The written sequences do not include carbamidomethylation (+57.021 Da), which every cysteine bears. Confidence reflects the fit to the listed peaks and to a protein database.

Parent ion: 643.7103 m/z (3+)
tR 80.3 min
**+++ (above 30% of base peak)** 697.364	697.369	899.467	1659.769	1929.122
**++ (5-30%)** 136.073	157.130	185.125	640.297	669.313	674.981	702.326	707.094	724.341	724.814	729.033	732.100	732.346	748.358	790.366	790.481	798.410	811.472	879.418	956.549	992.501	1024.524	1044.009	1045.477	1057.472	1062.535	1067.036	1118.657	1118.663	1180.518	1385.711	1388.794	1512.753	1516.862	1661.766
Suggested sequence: ISVIGAGNVGATVAQFIALK - tentative
Neutral mass: 1928.109 Da
Identified fragments: y7 = 790.481; b9 = 811.472; y11 = 1118.657; y14 = 1388.794; y16 = 1516.862; precursor = 1929.122

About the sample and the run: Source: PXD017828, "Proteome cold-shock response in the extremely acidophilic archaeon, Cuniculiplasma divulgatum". Sample species: Cuniculiplasma divulgatum. The sample: strain: S5 (JCM 30642T); material: cells; medium: modified DSMZ medium 88. Digested with trypsin.